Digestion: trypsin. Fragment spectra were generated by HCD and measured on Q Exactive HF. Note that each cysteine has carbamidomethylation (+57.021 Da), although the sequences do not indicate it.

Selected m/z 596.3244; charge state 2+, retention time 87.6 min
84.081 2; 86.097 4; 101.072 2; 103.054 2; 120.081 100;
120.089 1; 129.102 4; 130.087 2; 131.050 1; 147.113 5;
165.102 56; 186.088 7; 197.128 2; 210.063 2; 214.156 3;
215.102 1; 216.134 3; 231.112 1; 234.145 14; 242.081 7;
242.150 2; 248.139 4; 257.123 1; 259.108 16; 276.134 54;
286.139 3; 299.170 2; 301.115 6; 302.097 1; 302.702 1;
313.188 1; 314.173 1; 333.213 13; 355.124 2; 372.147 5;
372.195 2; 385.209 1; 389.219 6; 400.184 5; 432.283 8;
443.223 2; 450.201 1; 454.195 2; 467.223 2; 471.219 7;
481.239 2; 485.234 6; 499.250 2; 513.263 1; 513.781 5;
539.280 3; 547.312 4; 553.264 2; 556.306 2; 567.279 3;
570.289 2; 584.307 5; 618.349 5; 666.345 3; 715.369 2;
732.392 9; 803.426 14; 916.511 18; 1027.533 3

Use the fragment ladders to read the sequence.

From precursor m/z 596.3244 and charge 2+, the neutral mass comes to 1190.634 Da.

The y series is read from the C-terminus and starts from water plus a proton (19.018):
y1 147.113: +128.095 = K
y2 234.145: +87.032 = S
y3 333.213: +99.068 = V
y4 432.283: +99.070 = V
y5 547.312: +115.029 = D
y6 618.349: +71.037 = A
y7 732.392: +114.043 = N
y8 803.426: +71.034 = A
y9 916.511: +113.085 = L/I
What remains between the final y ion and the whole peptide (MH+)? 275.13 = maybe F + Q, or K + M(+15.99); order not shown

b-ion series, N-terminus onward, starting at 1.007 (a proton):
b2 276.134: +275.127 = maybe F + Q, or K + M(+15.99); order not shown
b3 389.219: +113.085 = L/I

Together the steps give <gap 275.127>LANADVVSK, with each open stretch written as its mass. Leu and Ile weigh the same, so both are written L.

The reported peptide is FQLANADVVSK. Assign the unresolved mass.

275.127 Da is FQ, whose residues add up to 275.127.
The whole peptide comes to 1190.630 Da, against 1190.634 measured.

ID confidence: 99%
Peak annotations:
84.081,imm(K-NH3)
86.097,imm(L/I)
101.072,imm(Q)
120.081,imm(F)
129.102,y1-H2O
130.087,y1-NH3
147.113,y1
186.088,internal-AN
214.156,internal-QL-CO
215.102,internal-DV
216.134,y2-H2O
234.145,y2
242.150,internal-QL
248.139,a2
257.123,internal-ANA
259.108,b2-NH3
276.134,b2
286.139,internal-ADV
299.170,internal-LAN
301.115,internal-NAD
313.188,internal-QLA
314.173,internal-DVV
333.213,y3
372.195,b3-NH3
385.209,internal-ADVV
389.219,b3
400.184,internal-NADV
432.283,y4
513.781,y10-H2O^2
547.312,y5
618.349,y6
715.369,y7-NH3
732.392,y7
803.426,y8
916.511,y9